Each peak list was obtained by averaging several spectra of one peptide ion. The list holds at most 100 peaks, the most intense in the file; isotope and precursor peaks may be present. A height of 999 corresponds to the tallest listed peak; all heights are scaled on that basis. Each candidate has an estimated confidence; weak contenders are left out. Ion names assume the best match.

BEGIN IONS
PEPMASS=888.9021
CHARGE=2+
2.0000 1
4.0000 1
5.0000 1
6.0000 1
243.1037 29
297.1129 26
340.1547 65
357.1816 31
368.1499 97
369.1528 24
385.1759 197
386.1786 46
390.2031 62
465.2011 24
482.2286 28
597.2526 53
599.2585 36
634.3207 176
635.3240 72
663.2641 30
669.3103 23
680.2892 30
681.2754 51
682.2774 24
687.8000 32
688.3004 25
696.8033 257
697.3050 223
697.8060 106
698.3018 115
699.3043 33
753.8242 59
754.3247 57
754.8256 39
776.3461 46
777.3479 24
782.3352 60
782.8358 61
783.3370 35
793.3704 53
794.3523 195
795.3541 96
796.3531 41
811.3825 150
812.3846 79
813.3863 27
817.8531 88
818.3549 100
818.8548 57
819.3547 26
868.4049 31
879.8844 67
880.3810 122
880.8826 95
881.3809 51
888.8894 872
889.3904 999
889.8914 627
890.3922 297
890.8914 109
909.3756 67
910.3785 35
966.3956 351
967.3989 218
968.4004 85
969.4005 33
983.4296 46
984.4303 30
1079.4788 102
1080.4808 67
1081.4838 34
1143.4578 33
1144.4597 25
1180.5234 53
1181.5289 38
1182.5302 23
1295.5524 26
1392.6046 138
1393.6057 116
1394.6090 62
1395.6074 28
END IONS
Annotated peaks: 390.20 y3 +SQR | 634.32 y5 +PF | 794.35 y6 +C(+57.02) | 909.38 y7 +D | 966.40 y8 +G | 1079.48 y9 +L | 1180.52 y10 +T | 1295.55 y11 +D | 1392.60 y12 +P | 696.80 y12++ | 753.82 y13++ +N | 782.34 y14++ +G | 817.85 y15++ +A | 385.18 b5 | 482.23 b6 +P | 597.25 b7 +D | 811.38 b9 +TL | 868.40 b10 +G | 983.43 b11 +D | 1143.46 b12 +C(+57.02) | 776.35 y6-H2O | 687.80 y12-H2O++ | 368.15 b5-NH3 | 465.20 b6-NH3 | 680.29 b8-H2O | 681.28 b8-NH3 | 793.37 b9-H2O | 357.18 a5 | 879.88 precursor-H2O++ | 880.38 precursor-NH3++ | 888.89 precursor++ | 243.10 int. AGN | 340.15 int. AGNP | 599.26 int. PDTLGD | 369.15 b5-NH3 13C | 386.18 b5 13C | 635.32 y5 13C | 682.28 b8-NH3 13C | 688.30 y12-H2O++ 13C | 697.31 y12++ 13C | 697.81 y12++ 13C2 | 698.30 y12++ 13C3 | 754.32 y13++ 13C | 754.83 y13++ 13C2 | 777.35 y6-H2O 13C | 782.84 y14++ 13C | 783.34 y14++ 13C2 | 795.35 y6 13C | 796.35 y6 13C2 | 812.38 b9 13C | 813.39 b9 13C2 | 818.35 y15++ 13C | 818.85 y15++ 13C2 | 819.35 y15++ 13C3 | 880.88 precursor-NH3++ 13C | 881.38 precursor-NH3++ 13C2 | 889.39 precursor++ 13C | 889.89 precursor++ 13C2 | 890.39 precursor++ 13C3 | 910.38 y7 13C | 967.40 y8 13C | 968.40 y8 13C2 | 969.40 y8 13C3 | 984.43 b11 13C | 1080.48 y9 13C | 1081.48 y9 13C2 | 1144.46 b12 13C | 1181.53 y10 13C | 1182.53 y10 13C2 | 1393.61 y12 13C | 1394.61 y12 13C2 | 1395.61 y12 13C3
Putative peptide: AAAGNPDTLGDC(+57.02)PFSQR
P(correct): 0.99
PTMs: carbamidomethylation on C12 | Molecular formula: C73H113N23O27S | Monoisotopic mass: 1775.7897 Da | Share of listed intensity explained: 97% | Backbone bonds with an ion: 12 of 16 | Residues the ladder does not order: P13-F14, S15-R17

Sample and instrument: Species of origin: Zea mays. Fragmentation = CID.